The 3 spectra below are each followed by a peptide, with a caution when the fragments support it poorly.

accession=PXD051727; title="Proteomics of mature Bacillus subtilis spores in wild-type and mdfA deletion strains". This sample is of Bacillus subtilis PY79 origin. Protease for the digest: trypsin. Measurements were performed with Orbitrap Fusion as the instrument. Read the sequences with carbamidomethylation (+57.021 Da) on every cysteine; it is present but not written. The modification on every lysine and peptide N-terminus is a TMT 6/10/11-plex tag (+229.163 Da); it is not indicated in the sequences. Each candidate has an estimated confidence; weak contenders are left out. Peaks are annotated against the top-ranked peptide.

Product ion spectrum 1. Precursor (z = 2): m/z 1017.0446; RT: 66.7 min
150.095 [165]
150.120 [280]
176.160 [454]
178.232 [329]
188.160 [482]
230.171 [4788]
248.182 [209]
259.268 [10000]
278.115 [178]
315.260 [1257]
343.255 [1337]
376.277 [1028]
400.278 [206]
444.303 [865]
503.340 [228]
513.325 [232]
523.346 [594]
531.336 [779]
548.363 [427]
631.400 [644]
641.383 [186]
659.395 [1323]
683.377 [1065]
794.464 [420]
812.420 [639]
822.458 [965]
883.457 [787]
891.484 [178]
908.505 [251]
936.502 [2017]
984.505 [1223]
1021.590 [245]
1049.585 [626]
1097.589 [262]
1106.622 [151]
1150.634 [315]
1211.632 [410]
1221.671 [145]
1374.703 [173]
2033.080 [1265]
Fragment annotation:
| m/z | ion |
|---|---|
| 376.277 | y1 |
| 523.346 | y2 |
| 683.377 | y3 |
| 812.420 | y4 |
| 883.457 | y5 |
| 984.505 | y6 |
| 1097.589 | y7 |
| 1211.632 | y8 |
| 1374.703 | y9 |
| 343.255 | b1 |
| 444.303 | b2 |
| 531.336 | b3 |
| 659.395 | b4 |
| 822.458 | b5 |
| 936.502 | b6 |
| 1049.585 | b7 |
| 1150.634 | b8 |
| 1221.671 | b9 |
| 513.325 | b3-H2O |
| 641.383 | b4-H2O |
| 315.260 | a1 |
| 503.340 | a3 |
| 631.400 | a4 |
| 794.464 | a5 |
| 908.505 | a6 |
| 1021.590 | a7 |
| 2033.080 | p |
| 278.115 | YN internal |
| 230.171 | cleaved tag |
Proposed peptide: ITSQYNITAECFK (prob. 0.99)

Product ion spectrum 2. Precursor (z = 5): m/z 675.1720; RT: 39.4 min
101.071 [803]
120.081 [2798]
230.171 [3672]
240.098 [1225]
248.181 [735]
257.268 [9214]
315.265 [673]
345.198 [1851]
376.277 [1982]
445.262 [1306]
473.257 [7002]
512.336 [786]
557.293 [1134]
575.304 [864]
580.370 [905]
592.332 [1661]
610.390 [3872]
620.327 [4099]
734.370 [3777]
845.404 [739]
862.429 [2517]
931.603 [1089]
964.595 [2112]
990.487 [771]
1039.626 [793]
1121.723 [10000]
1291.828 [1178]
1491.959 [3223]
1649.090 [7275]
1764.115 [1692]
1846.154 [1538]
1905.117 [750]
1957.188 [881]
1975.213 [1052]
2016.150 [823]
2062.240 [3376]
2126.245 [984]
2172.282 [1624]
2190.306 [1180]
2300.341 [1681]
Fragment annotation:
| m/z | ion |
|---|---|
| 376.277 | y1 |
| 610.390 | y3 |
| 1121.723 | y6 |
| 1291.828 | y8 |
| 1649.090 | y9 |
| 1764.115 | y10 |
| 2126.245 | y13 |
| 345.198 | b1 |
| 473.257 | b2 |
| 620.327 | b3 |
| 734.370 | b4 |
| 862.429 | b5 |
| 990.487 | b6 |
| 1975.213 | y12-CH4SO |
| 2062.240 | y13-CH4SO |
| 2190.306 | y14-CH4SO |
| 845.404 | b5-NH3 |
| 445.262 | a2 |
| 592.332 | a3 |
| 101.071 | imm. Q |
| 120.081 | imm. F |
| 230.171 | cleaved tag |
Proposed peptide: DQFNQQQQSQM[Oxidation]N[Deamidated]KGIPGKPHK (prob. 0.65) / DQFNQQQQSQ[Deamidated]M[Oxidation]NKGIPGKPHK (prob. 0.10) / DQFNQQQQ[Deamidated]SQM[Oxidation]NKGIPGKPHK (prob. 0.05) / DQFNQQQQSQM[Oxidation]NKGIPGKPHK via the M+1 peak (prob. 0.05)

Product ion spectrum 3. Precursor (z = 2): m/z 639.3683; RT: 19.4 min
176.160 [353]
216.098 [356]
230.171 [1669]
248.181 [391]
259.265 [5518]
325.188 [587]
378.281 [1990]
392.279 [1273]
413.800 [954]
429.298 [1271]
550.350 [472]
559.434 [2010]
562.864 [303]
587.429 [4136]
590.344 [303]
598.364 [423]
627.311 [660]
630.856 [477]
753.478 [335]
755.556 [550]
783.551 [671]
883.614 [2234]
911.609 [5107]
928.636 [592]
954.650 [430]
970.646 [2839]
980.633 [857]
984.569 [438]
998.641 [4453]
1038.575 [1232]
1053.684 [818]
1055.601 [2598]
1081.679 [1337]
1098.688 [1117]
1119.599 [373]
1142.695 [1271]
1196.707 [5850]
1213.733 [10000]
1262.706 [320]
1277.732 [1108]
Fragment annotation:
| m/z | ion |
|---|---|
| 587.429 | b1 |
| 783.551 | b3 |
| 911.609 | b4 |
| 998.641 | b5 |
| 216.098 | y2-CH4SO |
| 627.311 | y6-CH4SO |
| 980.633 | b5-H2O |
| 1081.679 | b6-CH4SO |
| 559.434 | a1 |
| 755.556 | a3 |
| 883.614 | a4 |
| 970.646 | a5 |
| 630.856 | p-NH3++ |
| 1277.732 | p |
| 325.188 | PVQ internal |
| 230.171 | cleaved tag |
Proposed peptide: KPVQSM[Oxidation]N (prob. 0.95)